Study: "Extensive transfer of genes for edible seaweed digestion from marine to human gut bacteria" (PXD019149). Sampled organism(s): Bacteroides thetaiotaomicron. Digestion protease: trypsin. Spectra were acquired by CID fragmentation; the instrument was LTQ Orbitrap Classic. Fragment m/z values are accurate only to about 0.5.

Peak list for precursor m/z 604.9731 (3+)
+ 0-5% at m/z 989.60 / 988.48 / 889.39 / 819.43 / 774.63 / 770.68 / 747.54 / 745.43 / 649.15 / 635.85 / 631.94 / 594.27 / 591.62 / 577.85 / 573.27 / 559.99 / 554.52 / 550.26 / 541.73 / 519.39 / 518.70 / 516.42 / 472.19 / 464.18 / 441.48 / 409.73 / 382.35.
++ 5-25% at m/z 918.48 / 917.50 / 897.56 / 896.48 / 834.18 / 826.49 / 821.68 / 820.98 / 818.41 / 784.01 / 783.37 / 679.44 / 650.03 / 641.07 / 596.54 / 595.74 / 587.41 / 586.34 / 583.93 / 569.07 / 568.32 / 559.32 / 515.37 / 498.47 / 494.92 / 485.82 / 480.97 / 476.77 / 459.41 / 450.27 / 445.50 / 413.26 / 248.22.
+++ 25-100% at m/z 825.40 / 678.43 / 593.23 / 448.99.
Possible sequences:
1) ATTDKTEAVAM[+15.9949]YPGITK (confident, 99%)
Formula: C78H129N19O28S
Calculated mass: 1811.8975 Da
Precursor mass error: -0.0 ppm
Explained intensity: 56%
Backbone bonds with an ion: 8 of 16
Peak labels: 248.22 (y2); 409.73 (b8(2+)); 413.26 (y7(2+)); 448.99 (y8(2+)); 459.41 (b9(2+)); 494.92 (b10(2+)); 515.37 (y5); 516.42 (y5 13C); 568.32 (b11(2+)); 650.03 (b12(2+)); 678.43 (y6); 679.44 (y6 13C); 783.37 (b15(2+)); 818.41 (b8); 819.43 (b8 13C); 820.98 (y15(2+)); 825.40 (y7); 826.49 (y7 13C); 834.18 (b16(2+)); 896.48 (y8); 897.56 (y8 13C); 917.50 (b9); 918.48 (b9 13C); 988.48 (b10); 989.60 (b10 13C)